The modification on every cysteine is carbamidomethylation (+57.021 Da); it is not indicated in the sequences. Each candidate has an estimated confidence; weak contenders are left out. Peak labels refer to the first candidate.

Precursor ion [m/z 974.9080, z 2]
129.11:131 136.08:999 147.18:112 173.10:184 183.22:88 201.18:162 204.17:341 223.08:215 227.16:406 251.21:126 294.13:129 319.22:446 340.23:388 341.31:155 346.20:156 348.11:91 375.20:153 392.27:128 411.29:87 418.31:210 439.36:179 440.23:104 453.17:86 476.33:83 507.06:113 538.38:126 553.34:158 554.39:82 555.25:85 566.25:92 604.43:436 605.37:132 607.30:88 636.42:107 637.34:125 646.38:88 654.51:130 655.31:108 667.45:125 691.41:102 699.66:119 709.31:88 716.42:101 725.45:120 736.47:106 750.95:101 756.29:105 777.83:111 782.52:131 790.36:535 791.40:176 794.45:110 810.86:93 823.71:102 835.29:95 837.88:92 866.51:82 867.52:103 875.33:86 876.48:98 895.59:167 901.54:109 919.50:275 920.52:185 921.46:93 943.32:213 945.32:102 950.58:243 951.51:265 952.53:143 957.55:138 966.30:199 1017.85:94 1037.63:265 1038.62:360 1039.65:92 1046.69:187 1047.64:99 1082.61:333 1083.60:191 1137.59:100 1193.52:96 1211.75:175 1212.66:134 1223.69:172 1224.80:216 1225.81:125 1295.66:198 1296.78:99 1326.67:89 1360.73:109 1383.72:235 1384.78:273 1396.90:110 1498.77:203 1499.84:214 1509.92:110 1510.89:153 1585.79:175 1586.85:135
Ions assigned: 136.08: Imm-Y; 790.36: y(7); 319.22: y(3); 604.43: y(5); 204.17: y(2); 1082.61: y(9); 919.50: y(8); 1383.72: y(12); 1499.84: y(13) isotope; 418.31: y(4); 1498.77: y(13); 1083.60: y(9) isotope; 920.52: y(8) isotope; 173.10: a(2); 791.40: y(7) isotope; 1585.79: y(14); 201.18: b(2); 346.20: b(3)-H2O; 1586.85: y(14) isotope; 538.38: a(5); 147.18: y(1); 867.52: b(8); 716.42: y(6)-NH3; 566.25: b(5); 1326.67: y(11); 183.22: b(2)-H2O
Hits:
1. LSYSN[Deamidated]GDEYEGEWVDGK | firm
Modifications: deamidation on N5
Formula: C85H117N19O34
Precursor error: +0.2 ppm
Intensity explained: 38%
Observed mass: 1947.801 Da
Residues the ladder does not order: L1-S2, D7-E8, G11-E12

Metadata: Source organism: Toxoplasma gondii. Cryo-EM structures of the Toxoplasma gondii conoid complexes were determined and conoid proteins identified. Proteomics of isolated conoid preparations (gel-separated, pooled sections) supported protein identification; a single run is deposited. Enzyme used for proteolysis: trypsin. Instrument for these spectra: Orbitrap Eclipse. Fragment m/z values are accurate only to about 0.5.